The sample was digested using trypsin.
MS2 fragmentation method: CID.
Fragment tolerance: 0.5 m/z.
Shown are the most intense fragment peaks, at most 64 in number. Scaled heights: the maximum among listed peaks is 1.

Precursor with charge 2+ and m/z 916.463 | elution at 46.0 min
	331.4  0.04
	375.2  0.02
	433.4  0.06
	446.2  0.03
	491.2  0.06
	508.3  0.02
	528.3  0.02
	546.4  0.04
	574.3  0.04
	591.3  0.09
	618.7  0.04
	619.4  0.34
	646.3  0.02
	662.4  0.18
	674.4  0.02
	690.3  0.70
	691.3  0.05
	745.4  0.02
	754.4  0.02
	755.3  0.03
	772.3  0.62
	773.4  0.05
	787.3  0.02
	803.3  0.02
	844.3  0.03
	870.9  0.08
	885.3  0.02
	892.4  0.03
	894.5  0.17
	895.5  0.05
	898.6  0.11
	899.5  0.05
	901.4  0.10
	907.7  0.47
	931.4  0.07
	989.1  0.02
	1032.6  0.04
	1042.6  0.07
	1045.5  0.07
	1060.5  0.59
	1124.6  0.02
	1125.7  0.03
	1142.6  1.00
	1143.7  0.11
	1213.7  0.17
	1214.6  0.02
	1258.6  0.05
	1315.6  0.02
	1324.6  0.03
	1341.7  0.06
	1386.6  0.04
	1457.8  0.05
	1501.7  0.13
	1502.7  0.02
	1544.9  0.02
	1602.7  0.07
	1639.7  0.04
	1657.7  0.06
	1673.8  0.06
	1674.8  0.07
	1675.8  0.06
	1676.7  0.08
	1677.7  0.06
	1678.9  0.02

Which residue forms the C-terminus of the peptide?
That is arginine (R).

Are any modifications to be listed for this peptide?
Yes, report a TMT 6/10/11-plex tag on the N-terminus and carbamidomethylation on C2.

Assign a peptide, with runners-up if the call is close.
- (+229.16)-TC(+57.02)QAPGSEPTGAASLR (0.99)

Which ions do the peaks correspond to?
{"y3": 375.2, "y4": 446.2, "y6": 574.3, "y8": 772.3, "y9": 901.4, "y11": 1045.5, "y12": 1142.6, "y13": 1213.7, "y14": 1341.7, "y15": 1501.7, "b2": 491.2, "b3": 619.4, "b4": 690.3, "b5": 787.3, "b7": 931.4, "b8": 1060.5, "b10": 1258.6, "b11": 1315.6, "b12": 1386.6, "b14": 1544.9, "b15": 1657.7, "y8-H2O": 754.4, "y12-H2O": 1124.6, "y14-NH3": 1324.6, "b8-H2O": 1042.6, "b15-H2O": 1639.7, "a3": 591.3, "a4": 662.4, "a8": 1032.6, "p-H2O(2+)": 907.7, "b4 13C": 691.3, "y8 13C": 773.4, "y12 13C": 1143.7, "y13 13C": 1214.6, "y15 13C": 1502.7}

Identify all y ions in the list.
y3, y4, y6, y8, y9, y11, y12, y13, y14 and y15.

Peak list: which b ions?
b2, b3, b4, b5, b7, b8, b10, b11, b12, b14 and b15.